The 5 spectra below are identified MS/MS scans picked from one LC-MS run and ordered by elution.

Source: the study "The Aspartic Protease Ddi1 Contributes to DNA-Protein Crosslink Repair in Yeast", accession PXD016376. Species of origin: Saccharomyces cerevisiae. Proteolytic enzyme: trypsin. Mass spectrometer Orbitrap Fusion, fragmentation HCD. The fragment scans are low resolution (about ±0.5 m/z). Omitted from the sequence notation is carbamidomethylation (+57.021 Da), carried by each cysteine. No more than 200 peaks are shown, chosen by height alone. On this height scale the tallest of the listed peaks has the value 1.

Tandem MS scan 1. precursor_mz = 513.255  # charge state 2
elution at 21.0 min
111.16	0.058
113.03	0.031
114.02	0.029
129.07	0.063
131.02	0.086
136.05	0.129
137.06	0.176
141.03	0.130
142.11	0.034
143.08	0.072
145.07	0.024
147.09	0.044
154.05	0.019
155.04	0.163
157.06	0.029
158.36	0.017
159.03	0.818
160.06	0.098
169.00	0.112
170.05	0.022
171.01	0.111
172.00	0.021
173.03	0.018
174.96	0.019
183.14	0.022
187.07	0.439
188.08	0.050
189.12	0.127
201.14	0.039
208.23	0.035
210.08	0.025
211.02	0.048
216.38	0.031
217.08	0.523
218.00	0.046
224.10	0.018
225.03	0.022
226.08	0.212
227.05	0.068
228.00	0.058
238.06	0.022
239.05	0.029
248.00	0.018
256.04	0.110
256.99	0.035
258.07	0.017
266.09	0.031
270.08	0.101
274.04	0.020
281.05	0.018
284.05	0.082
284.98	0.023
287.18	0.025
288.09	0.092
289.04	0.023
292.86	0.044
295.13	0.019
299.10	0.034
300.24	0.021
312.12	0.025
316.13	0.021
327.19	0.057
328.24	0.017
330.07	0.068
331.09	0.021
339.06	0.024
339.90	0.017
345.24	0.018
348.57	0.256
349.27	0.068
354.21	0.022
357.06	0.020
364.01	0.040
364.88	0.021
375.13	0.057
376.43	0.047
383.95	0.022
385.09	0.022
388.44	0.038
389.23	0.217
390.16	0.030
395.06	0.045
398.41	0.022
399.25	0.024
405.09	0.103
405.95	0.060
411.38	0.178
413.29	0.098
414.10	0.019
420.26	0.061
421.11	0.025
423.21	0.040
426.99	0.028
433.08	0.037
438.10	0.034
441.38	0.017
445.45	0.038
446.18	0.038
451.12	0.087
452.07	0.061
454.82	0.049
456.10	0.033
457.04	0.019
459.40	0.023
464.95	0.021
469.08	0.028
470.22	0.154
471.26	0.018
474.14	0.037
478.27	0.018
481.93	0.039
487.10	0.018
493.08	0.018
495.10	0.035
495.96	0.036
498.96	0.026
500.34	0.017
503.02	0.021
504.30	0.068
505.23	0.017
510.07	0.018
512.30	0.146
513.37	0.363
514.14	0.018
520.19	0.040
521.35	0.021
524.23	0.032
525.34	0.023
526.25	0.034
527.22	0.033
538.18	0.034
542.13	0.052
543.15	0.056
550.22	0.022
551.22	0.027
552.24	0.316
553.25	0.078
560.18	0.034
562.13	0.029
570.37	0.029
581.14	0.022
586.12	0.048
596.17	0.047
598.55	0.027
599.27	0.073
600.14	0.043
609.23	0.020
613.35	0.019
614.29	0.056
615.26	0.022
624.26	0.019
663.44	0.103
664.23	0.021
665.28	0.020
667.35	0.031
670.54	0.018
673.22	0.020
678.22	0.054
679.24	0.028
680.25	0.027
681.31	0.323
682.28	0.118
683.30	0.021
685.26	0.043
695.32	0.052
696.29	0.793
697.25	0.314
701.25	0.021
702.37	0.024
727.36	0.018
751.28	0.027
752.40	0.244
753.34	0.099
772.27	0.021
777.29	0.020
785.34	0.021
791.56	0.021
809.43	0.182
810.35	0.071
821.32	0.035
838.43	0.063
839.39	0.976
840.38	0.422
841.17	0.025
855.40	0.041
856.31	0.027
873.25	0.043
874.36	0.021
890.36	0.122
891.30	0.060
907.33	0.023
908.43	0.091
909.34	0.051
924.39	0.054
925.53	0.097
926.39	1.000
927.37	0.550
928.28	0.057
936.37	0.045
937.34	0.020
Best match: VSSAEYYAK[Label:13C(6)15N(2)], 99%
Modified residues: a heavy SILAC label on K9
Formula: C40[13C]6H68N8[15N]2O16
Monoisotopic mass: 1024.4957 Da
Fragment assignments:
136.05,imm Y
137.06,y_1-H2O
155.04,y_1
159.03,a_2
169.00,b_2-H2O
187.07,b_2
226.08,y_2
256.04,b_3-H2O
389.23,y_3
390.16,y_3 isotope
474.14,b_5
552.24,y_4
553.25,y_4 isotope
681.31,y_5
682.28,y_5 isotope
752.40,y_6
753.34,y_6 isotope
821.32,y_7-H2O
839.39,y_7
840.38,y_7 isotope
908.43,y_8-H2O
926.39,y_8
927.37,y_8 isotope

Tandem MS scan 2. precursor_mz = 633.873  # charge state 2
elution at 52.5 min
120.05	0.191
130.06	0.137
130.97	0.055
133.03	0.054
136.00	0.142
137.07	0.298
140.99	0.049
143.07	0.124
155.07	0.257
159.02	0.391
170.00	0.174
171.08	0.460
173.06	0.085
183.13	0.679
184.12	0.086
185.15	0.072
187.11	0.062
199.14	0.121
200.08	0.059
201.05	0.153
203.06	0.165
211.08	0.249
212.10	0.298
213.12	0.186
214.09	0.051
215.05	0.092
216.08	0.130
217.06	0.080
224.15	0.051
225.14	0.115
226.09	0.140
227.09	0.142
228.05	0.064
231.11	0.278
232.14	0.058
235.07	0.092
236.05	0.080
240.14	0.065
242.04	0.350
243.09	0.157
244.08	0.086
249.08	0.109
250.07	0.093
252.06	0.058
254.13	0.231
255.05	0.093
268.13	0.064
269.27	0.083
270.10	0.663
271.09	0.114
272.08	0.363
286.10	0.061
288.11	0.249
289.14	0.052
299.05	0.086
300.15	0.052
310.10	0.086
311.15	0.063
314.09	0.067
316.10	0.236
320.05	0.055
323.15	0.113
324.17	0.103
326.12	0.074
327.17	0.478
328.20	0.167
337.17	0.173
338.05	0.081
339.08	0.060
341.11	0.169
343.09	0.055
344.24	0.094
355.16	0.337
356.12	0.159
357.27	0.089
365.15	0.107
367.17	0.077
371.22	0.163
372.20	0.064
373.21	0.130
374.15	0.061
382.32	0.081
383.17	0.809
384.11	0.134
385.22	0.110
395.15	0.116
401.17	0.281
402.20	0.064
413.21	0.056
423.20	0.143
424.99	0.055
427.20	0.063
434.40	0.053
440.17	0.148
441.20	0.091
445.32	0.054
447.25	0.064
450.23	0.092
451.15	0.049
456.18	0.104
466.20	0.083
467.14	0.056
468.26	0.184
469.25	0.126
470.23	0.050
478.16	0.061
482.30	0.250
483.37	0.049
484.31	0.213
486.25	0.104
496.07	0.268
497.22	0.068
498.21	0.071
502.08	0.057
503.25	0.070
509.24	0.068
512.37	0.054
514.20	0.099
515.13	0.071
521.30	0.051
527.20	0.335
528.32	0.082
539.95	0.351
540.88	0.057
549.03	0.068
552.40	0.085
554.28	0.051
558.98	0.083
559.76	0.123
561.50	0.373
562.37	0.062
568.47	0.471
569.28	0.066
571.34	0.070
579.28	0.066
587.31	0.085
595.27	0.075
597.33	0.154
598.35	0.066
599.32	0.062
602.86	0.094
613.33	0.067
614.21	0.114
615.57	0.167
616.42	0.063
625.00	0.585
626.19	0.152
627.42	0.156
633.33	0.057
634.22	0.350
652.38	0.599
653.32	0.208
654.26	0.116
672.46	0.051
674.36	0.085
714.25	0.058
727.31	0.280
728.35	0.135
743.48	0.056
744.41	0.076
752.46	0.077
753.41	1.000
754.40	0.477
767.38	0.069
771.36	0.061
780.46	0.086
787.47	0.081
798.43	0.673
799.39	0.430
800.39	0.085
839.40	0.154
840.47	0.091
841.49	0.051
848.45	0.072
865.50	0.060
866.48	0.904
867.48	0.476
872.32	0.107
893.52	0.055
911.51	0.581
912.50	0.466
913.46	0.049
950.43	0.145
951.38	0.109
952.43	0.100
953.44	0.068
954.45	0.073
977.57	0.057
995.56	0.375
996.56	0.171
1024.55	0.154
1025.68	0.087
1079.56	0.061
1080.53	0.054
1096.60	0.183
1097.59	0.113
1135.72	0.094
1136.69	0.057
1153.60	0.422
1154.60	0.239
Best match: IGTELTGLVIDK[Label:13C(6)15N(2)], 99%
Modified residues: a heavy SILAC label on K12
Formula: C50[13C]6H99N11[15N]2O19
Monoisotopic mass: 1265.7322 Da
Fragment assignments:
137.07,y_1-H2O
143.07,a_2
155.07,y_1
171.08,b_2
252.06,y_2-H2O
254.13,b_3-H2O
270.10,y_2
272.08,b_3
327.17,y_6^2+
365.15,y_3-H2O
373.21,a_4
383.17,y_3
384.11,y_3 isotope
401.17,b_4
402.20,b_4 isotope
482.30,y_4
483.37,y_4 isotope
486.25,a_5
514.20,b_5
595.27,y_5
625.00,prec-H2O^2+
652.38,y_6
653.32,y_6 isotope
753.41,y_7
754.40,y_7 isotope
767.38,b_8-H2O
848.45,y_8-H2O
866.48,y_8
867.48,y_8 isotope
977.57,y_9-H2O
995.56,y_9
996.56,y_9 isotope
1079.56,y_10-NH3
1096.60,y_10
1097.59,y_10 isotope
1153.60,y_11
1154.60,y_11 isotope

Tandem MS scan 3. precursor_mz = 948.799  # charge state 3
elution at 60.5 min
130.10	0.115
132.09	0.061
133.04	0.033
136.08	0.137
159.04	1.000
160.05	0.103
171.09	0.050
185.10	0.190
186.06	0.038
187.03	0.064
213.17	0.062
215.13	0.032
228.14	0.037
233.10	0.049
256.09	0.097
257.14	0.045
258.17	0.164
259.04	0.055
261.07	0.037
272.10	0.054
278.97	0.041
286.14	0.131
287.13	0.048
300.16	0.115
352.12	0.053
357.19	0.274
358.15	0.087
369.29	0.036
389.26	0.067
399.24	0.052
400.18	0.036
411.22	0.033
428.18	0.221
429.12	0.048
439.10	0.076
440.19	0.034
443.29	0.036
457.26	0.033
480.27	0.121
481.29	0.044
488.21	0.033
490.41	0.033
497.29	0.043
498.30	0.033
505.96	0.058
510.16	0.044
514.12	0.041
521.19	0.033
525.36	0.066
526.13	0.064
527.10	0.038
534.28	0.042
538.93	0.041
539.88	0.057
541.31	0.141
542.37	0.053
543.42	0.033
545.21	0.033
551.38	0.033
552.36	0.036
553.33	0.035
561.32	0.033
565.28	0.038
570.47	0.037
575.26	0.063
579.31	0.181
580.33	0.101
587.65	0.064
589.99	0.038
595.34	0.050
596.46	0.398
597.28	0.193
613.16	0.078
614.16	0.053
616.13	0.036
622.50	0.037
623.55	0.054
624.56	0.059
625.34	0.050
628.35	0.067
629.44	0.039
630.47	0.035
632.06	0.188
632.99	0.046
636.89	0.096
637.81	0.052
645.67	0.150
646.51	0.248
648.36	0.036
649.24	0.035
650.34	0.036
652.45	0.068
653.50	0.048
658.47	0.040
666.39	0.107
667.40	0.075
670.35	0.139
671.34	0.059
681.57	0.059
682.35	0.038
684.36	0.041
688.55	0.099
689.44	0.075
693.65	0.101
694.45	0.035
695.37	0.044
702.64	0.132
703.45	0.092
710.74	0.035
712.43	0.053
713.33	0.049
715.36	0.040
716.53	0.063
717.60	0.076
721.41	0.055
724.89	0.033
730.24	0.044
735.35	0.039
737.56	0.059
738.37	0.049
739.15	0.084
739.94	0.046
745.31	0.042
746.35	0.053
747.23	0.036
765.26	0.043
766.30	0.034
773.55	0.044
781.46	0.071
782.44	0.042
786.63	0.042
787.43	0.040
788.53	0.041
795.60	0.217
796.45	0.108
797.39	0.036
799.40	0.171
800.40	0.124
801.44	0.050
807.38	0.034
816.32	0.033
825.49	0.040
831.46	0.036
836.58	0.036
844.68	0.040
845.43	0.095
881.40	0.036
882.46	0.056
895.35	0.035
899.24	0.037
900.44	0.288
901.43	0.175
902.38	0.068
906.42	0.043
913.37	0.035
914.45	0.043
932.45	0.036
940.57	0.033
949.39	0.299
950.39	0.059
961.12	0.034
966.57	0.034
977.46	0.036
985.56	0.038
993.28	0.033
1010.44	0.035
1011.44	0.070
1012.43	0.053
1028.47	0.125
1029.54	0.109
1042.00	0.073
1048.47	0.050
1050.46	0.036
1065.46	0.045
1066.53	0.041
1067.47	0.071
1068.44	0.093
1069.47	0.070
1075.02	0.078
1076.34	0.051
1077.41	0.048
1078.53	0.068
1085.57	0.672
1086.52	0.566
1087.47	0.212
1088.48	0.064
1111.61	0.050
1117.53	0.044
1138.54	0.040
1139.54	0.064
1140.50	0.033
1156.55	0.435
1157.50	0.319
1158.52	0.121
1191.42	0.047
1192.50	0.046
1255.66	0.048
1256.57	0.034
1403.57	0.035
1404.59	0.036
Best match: LTHQVSSCYDVLWVAGQTEELATAR[Label:13C(6)15N(4)], 99%
Modified residues: a heavy SILAC label on R25
Formula: C117[13C]6H192N30[15N]4O41S
Monoisotopic mass: 2843.3788 Da
Fragment assignments:
136.08,imm Y
159.04,imm W
185.10,y_1
215.13,b_2
256.09,y_2
352.12,b_3
357.19,y_3
358.15,y_3 isotope
428.18,y_4
429.12,y_4 isotope
480.27,b_4
481.29,b_4 isotope
541.31,y_5
542.37,y_5 isotope
579.31,b_5
596.46,b_10^2+
666.39,b_6
670.35,y_6
671.34,y_6 isotope
702.64,b_12^2+
795.60,b_13^2+
799.40,y_7
900.44,y_8
901.43,y_8 isotope
913.37,b_8
1028.47,y_9
1068.44,y_10-NH3
1069.47,y_10-NH3 isotope
1085.57,y_10
1086.52,y_10 isotope
1156.55,y_11
1157.50,y_11 isotope
1191.42,b_10
1255.66,y_12
1256.57,y_12 isotope
1403.57,b_12
1404.59,b_12 isotope

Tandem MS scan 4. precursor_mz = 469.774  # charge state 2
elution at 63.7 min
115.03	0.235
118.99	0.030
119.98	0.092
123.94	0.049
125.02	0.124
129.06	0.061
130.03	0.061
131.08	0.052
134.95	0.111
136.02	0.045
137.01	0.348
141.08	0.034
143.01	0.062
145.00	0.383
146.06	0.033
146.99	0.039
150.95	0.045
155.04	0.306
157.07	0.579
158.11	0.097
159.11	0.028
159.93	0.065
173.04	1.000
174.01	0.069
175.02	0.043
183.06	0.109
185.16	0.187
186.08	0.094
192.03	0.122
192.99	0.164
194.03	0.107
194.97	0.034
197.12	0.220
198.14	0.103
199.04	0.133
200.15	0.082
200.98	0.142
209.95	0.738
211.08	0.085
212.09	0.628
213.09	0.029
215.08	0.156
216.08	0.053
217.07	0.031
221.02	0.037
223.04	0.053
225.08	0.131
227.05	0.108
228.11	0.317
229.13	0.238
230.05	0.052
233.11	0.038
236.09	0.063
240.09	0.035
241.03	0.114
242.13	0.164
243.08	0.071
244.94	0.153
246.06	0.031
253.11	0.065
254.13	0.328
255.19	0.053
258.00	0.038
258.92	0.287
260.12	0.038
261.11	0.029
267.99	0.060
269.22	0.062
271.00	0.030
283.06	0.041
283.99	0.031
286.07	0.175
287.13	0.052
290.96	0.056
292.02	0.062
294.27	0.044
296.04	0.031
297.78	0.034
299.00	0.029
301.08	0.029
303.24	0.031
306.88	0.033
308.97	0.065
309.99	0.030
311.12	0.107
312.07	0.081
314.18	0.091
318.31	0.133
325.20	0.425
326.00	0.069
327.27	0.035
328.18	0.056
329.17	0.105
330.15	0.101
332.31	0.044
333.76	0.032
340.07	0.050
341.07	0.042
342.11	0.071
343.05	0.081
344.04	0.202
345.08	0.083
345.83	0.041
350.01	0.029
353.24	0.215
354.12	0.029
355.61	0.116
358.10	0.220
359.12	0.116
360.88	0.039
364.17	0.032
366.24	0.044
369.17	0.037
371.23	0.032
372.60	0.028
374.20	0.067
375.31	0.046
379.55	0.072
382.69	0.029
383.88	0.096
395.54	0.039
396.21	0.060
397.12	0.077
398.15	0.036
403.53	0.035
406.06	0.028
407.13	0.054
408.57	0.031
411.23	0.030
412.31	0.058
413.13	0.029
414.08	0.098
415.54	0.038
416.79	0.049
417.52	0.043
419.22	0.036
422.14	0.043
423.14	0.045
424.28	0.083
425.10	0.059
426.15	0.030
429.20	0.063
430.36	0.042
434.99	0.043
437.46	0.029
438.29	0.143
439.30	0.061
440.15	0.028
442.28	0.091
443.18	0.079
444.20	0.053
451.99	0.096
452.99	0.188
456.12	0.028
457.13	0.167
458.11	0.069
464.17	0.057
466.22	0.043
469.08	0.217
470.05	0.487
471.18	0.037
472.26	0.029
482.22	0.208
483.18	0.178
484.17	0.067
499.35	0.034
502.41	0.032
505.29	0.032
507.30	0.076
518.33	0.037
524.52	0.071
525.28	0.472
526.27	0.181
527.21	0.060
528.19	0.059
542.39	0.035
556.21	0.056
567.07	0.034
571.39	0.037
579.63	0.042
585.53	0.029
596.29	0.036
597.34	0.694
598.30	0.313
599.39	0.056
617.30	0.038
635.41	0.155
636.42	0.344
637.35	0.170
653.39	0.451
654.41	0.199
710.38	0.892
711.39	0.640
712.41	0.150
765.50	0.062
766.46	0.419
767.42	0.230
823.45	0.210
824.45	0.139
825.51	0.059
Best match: NLNDTIIK[Label:13C(6)15N(2)], 99%
Modified residues: a heavy SILAC label on K8
Formula: C34[13C]6H71N9[15N]2O14
Monoisotopic mass: 937.5324 Da
Fragment assignments:
137.01,y_1-H2O
155.04,y_1
228.11,b_2
314.18,a_3
325.20,b_3-NH3
342.11,b_3
457.13,b_4
458.11,b_4 isotope
482.22,y_4
597.34,y_5
598.30,y_5 isotope
711.39,y_6
712.41,y_6 isotope

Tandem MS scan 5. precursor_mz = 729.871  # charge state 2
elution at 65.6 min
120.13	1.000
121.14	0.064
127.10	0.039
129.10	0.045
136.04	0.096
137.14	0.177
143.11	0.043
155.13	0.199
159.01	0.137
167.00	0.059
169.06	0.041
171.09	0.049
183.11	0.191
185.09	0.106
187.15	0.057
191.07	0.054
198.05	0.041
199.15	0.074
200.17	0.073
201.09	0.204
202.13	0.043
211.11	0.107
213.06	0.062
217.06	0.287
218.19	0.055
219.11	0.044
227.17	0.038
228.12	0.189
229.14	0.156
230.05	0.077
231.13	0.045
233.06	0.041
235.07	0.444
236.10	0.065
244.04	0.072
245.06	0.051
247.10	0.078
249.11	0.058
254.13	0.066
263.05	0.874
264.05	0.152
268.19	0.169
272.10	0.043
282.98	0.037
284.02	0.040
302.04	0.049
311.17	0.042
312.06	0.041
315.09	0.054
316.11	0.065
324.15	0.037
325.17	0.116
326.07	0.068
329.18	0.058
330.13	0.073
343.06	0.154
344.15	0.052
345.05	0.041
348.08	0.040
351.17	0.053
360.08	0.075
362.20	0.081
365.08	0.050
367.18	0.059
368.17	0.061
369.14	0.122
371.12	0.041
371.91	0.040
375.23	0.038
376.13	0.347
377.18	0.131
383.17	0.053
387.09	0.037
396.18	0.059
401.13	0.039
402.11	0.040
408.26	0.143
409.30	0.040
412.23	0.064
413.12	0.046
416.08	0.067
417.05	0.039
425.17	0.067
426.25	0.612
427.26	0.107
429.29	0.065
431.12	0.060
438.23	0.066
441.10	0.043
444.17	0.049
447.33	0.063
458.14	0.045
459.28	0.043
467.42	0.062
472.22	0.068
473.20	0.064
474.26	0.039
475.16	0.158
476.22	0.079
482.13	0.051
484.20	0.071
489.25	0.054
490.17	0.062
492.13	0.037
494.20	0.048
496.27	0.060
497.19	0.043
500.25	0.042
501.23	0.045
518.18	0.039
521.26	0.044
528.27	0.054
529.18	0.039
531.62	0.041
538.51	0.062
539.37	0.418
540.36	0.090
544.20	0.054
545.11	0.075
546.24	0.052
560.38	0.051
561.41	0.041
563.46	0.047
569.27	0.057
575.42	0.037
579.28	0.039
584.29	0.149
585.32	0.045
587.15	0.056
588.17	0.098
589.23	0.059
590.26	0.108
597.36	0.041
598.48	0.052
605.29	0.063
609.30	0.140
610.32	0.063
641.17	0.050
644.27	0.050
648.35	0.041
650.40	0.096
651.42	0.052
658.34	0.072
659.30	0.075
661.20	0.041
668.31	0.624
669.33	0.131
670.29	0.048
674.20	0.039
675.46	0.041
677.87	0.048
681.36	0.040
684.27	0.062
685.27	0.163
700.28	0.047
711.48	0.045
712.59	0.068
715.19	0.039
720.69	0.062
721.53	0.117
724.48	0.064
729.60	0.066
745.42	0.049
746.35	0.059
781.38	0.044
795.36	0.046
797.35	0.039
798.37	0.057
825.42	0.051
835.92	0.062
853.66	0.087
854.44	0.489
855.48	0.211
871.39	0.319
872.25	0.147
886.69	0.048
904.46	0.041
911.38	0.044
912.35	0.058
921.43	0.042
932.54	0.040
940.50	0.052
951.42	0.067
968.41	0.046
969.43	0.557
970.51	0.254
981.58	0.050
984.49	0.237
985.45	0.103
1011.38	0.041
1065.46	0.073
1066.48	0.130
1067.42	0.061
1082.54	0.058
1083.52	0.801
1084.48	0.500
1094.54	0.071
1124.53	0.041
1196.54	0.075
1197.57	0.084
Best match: FDINDWEIGTIK[Label:13C(6)15N(2)], 99%
Modified residues: a heavy SILAC label on K12
Formula: C61[13C]6H99N13[15N]2O21
Monoisotopic mass: 1457.7282 Da
Fragment assignments:
137.14,y_1-H2O
155.13,y_1
159.01,imm W
235.07,a_2
263.05,b_2
268.19,y_2
369.14,y_3
376.13,b_3
408.26,y_4-H2O
426.25,y_4
427.26,y_4 isotope
472.22,b_4-H2O
490.17,b_4
539.37,y_5
540.36,y_5 isotope
588.17,b_5-NH3
605.29,b_5
650.40,y_6-H2O
668.31,y_6
669.33,y_6 isotope
854.44,y_7
855.48,y_7 isotope
951.42,y_8-H2O
969.43,y_8
970.51,y_8 isotope
1065.46,y_9-H2O
1066.48,y_9-NH3
1067.42,y_9-NH3 isotope
1083.52,y_9
1084.48,y_9 isotope